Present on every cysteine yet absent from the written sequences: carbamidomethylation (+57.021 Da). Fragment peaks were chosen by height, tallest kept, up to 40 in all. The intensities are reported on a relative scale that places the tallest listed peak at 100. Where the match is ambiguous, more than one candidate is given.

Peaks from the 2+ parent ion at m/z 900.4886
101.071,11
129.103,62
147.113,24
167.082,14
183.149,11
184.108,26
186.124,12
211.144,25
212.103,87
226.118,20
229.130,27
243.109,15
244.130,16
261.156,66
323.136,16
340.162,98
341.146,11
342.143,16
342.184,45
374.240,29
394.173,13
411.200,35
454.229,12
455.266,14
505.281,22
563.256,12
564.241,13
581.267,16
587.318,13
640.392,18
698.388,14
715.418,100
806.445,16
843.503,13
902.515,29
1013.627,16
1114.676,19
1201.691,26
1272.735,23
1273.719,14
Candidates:
#1 TSPNQASTIGKPLMINK, probability 99%
Calculated monoisotopic mass: 1798.9611 Da | Matched intensity: 61% | Backbone bonds with an ion: 10 of 16 | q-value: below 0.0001 | Species: Neurospora crassa | Measured neutral mass: 1798.963 Da | Residues the ladder does not order: T1-S2, P3-Q5, I9-K11, P12-L13
Labelled peaks:
- imm. Q, 101.07
- y1-H2O, 129.10
- y1, 147.11
- y2-NH3, 244.13
- y2, 261.16
- int. PNQ, 340.16
- int. PLM, 342.18
- y3, 374.24
- int. PNQA, 411.20
- int. PLMI, 455.27
- y4, 505.28
- b6-H2O, 581.27
- y6-NH3, 698.39
- y6, 715.42
- y15^2+, 806.45
- y9, 1013.63
- y10, 1114.68
- y11, 1201.69
- y12, 1272.74

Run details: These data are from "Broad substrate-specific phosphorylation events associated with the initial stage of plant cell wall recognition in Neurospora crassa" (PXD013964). Sample species: Neurospora crassa. Sample conditions: strain: FGSC 2489; genotype: wild type; medium: Vogel's salts, pre-grown on 2% sucrose; treatment: D-galacturonic acid + L-rhamnose; dose: 1 mM each; time: 2 minute. Digestion of the proteins employed trypsin. The data come from Q Exactive.